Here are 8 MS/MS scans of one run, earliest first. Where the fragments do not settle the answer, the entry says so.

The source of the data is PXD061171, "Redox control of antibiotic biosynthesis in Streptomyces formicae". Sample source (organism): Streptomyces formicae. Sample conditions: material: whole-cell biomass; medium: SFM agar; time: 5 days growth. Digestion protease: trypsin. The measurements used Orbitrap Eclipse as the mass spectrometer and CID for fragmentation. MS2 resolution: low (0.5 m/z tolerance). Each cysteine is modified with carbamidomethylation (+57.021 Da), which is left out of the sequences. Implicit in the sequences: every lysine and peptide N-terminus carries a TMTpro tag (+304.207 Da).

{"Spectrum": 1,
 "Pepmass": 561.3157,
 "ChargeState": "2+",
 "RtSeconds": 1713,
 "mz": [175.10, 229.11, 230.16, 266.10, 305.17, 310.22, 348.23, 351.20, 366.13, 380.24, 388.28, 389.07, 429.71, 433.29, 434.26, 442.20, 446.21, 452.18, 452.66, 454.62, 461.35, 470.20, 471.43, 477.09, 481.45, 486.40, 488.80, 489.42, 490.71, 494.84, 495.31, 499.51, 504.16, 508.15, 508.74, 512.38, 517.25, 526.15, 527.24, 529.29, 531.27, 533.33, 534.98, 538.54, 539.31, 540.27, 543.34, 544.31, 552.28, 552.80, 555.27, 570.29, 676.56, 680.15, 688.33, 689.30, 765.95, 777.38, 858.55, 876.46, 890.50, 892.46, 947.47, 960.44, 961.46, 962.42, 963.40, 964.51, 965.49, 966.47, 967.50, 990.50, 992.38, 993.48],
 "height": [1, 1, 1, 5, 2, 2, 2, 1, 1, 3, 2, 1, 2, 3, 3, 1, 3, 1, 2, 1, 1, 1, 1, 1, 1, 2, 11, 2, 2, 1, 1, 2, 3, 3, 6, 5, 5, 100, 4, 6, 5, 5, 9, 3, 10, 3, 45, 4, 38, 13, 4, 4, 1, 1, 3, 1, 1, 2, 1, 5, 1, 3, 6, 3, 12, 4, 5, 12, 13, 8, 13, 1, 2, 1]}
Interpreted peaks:
m/z 446.21: y4
m/z 688.33: y6 +NQ
m/z 777.38: b4
m/z 876.46: b5 +V
m/z 947.47: b6 +A
m/z 531.27: b2-NH3
m/z 552.28: prec-H2O(2+)
m/z 689.30: y6+i
Putative peptide: ENQTVAR (0.40)

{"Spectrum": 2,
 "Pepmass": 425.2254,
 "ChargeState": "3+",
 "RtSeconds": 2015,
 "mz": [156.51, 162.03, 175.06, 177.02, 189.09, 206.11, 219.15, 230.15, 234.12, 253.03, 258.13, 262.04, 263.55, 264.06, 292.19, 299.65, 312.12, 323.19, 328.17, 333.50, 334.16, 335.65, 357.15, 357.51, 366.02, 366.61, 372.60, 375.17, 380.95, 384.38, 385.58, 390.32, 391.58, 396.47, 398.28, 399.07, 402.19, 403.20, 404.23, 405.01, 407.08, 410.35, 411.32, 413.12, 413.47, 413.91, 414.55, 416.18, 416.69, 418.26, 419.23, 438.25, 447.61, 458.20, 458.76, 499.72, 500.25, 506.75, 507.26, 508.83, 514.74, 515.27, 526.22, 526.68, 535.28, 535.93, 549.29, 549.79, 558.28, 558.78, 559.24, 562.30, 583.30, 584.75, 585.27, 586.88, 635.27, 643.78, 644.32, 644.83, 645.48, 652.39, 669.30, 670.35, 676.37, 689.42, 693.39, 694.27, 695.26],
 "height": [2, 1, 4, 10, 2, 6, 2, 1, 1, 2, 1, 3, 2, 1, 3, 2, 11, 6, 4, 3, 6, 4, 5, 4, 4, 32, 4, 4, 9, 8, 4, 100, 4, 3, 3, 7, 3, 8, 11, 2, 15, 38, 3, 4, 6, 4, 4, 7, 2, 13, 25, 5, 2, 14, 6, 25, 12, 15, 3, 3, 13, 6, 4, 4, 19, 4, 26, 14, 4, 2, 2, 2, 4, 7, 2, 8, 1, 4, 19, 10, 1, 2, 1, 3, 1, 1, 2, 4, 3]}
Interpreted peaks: nothing assigned
Putative peptide: no confident match

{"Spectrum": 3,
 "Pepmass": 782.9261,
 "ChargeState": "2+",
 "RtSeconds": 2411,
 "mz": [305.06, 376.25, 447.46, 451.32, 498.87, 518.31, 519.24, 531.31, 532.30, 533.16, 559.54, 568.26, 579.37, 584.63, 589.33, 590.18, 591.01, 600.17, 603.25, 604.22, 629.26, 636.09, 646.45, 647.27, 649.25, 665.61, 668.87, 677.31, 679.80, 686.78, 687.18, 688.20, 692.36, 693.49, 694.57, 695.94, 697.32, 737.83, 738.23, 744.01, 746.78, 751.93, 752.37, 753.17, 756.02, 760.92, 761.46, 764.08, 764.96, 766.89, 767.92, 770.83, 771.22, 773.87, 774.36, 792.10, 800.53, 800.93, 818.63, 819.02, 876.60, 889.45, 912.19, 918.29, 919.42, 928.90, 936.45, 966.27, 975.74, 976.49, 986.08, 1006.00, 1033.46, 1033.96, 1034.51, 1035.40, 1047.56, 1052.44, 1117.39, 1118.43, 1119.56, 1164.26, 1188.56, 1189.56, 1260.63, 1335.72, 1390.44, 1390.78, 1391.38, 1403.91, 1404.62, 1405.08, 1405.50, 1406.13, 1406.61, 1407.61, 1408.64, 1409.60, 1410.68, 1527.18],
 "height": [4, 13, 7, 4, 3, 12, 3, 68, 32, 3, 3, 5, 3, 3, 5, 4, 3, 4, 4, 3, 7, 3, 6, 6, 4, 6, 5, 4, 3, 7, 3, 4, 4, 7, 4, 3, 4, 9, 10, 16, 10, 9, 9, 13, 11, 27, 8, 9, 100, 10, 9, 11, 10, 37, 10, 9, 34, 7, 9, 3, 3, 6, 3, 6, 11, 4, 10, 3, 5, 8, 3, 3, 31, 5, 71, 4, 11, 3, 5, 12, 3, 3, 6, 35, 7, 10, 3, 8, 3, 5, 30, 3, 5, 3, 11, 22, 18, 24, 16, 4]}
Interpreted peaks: nothing assigned
Putative peptide: unidentified

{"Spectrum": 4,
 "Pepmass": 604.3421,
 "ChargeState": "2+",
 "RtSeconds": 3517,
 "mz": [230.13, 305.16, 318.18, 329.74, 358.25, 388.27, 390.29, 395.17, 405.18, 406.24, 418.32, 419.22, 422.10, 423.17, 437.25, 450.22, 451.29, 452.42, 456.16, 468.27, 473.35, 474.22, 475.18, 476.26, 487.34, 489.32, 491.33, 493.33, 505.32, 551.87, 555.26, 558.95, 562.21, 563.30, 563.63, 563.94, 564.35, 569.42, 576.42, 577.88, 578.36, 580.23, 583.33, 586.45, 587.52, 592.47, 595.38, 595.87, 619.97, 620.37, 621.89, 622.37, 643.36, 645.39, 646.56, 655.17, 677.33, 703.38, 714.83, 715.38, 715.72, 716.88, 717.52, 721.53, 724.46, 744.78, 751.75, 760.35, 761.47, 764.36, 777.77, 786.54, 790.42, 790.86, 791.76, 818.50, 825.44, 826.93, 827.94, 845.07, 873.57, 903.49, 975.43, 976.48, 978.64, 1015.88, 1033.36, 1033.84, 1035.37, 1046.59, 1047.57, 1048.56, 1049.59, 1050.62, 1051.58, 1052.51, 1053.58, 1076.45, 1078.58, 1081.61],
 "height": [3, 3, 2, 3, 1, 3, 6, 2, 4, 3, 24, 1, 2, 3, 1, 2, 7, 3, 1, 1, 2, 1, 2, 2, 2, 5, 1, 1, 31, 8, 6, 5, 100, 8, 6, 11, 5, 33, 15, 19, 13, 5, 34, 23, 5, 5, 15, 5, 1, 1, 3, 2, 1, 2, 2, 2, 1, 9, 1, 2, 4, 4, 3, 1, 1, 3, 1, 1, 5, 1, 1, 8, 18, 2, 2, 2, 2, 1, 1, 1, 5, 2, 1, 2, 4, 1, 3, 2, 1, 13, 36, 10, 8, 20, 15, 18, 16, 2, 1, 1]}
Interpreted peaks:
m/z 422.10: y3 +SCR
m/z 703.38: y6 +PLA
m/z 790.42: y7 +S
m/z 418.32: b1 +L
m/z 505.32: b2 +S
m/z 715.38: b4 +PL
m/z 786.54: b5 +A
m/z 873.57: b6 +S
m/z 405.18: y3-NH3
m/z 476.26: y4-NH3
m/z 487.34: b2-H2O
m/z 390.29: a1
m/z 595.38: prec-H2O(2+)
m/z 419.22: b1+i
Putative peptide: LSPLASCR (0.85)
Calculated monoisotopic mass: 1206.6715 Da
Taxon: Streptomyces formicae

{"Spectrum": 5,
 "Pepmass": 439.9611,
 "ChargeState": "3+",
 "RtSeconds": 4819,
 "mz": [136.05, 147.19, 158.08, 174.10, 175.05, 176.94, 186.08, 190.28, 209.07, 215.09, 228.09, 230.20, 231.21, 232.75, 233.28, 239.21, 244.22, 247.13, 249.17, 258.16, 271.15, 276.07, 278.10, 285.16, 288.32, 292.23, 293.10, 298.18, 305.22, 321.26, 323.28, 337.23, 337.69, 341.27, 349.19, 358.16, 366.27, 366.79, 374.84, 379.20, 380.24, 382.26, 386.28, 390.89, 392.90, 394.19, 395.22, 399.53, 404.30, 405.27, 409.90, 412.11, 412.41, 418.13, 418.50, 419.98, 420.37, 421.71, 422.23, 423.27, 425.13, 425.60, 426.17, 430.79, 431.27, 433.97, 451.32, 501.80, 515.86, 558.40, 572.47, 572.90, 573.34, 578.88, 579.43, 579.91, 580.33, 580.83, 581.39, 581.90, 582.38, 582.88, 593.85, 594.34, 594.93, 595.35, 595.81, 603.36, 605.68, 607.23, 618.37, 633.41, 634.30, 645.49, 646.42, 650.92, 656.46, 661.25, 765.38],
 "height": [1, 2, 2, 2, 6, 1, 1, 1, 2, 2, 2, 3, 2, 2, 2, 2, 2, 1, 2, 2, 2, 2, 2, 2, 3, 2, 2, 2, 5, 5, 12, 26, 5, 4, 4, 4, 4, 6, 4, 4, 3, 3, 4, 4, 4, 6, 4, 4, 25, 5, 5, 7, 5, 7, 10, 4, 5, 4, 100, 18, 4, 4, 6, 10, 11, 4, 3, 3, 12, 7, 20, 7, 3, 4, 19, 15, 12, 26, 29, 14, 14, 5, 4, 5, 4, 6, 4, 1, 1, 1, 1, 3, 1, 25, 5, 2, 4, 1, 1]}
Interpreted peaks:
m/z 288.32: y2 +LR
m/z 323.28: y5(2+) +PFL
m/z 418.50: b1 +L
m/z 337.23: b3(2+) +VR
m/z 515.86: b6(2+) +PFL
m/z 572.47: b7(2+) +L
m/z 645.49: y5 or a3
Putative peptide: LVRPFLLR (0.25)

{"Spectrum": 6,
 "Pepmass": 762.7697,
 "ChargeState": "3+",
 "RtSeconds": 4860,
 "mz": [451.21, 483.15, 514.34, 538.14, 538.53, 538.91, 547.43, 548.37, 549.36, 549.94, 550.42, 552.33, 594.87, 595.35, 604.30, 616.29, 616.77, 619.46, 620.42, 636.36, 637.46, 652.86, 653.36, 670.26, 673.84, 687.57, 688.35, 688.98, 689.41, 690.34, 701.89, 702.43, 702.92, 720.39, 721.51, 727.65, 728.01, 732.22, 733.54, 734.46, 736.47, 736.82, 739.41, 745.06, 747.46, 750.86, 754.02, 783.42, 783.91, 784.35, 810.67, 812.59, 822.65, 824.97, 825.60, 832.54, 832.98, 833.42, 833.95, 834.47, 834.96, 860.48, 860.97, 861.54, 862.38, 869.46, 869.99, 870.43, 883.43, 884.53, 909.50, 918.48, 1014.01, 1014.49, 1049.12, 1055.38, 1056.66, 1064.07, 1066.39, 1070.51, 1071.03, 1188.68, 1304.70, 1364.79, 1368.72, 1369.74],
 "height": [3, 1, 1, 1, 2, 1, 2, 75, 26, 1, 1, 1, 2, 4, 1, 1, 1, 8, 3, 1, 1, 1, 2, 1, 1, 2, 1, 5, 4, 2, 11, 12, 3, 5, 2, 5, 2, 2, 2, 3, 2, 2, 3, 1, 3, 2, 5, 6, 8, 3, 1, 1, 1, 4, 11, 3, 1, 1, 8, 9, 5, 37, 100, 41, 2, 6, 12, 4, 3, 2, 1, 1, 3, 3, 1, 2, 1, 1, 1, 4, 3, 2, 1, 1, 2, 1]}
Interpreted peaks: nothing assigned
Putative peptide: no peptide assigned

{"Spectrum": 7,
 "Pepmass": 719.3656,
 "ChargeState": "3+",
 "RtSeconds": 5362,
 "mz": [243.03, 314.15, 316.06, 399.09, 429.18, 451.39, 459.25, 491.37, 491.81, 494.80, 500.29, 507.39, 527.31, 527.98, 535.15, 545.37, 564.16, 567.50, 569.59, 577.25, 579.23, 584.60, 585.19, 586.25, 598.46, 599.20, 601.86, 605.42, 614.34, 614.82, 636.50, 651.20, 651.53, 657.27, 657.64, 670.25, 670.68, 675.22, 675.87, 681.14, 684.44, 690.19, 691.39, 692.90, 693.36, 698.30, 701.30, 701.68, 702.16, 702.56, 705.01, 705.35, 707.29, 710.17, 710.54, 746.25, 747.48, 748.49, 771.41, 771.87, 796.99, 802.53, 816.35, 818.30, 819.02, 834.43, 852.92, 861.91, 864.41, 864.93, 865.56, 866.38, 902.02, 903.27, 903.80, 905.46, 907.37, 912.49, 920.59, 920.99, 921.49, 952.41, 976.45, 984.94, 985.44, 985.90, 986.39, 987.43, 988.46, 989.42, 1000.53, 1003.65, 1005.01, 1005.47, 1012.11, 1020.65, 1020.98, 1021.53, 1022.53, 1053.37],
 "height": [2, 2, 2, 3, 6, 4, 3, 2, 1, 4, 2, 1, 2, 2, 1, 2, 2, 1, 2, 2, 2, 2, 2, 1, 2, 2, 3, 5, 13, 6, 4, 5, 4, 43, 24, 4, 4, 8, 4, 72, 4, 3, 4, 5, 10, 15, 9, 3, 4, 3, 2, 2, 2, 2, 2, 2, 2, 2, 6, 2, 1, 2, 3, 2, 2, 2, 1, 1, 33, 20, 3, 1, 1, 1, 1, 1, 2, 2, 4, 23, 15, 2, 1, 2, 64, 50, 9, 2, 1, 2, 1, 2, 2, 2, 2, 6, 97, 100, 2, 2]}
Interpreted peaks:
m/z 316.06: y3 +EAP
m/z 584.60: y10(2+)
m/z 675.22: b4
m/z 771.41: b12(2+)
m/z 864.41: b13(2+) +W
m/z 920.99: b14(2+) +L
m/z 985.44: b15(2+) +E
m/z 1020.98: b16(2+) +A
m/z 657.27: b4-H2O
Putative peptide: AALDELATEHEGWLEAP (0.85)
Calculated monoisotopic mass: 2155.0758 Da
Taxon: Streptomyces formicae

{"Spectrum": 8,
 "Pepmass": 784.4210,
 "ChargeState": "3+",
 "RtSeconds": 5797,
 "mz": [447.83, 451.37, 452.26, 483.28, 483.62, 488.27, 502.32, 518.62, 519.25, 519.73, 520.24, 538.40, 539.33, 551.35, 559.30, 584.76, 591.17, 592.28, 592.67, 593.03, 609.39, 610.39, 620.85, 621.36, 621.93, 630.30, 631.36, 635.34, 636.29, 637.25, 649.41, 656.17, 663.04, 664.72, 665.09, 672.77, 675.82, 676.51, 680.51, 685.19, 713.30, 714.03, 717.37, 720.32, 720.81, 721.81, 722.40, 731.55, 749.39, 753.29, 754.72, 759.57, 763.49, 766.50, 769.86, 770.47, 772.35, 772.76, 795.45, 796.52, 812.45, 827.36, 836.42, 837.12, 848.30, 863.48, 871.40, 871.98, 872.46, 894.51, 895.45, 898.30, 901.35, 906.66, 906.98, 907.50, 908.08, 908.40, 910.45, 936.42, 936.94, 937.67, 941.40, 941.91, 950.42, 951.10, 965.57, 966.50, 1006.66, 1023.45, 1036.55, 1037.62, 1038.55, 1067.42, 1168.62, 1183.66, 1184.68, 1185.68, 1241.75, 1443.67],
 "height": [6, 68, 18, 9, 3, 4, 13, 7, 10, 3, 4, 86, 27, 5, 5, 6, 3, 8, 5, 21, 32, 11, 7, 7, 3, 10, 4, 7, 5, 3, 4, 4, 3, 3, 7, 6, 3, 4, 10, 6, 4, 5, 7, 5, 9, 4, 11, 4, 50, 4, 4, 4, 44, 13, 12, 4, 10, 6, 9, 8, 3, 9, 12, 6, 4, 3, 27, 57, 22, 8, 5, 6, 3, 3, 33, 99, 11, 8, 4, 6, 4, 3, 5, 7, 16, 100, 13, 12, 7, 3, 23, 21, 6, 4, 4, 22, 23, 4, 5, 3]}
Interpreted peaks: nothing assigned
Putative peptide: unknown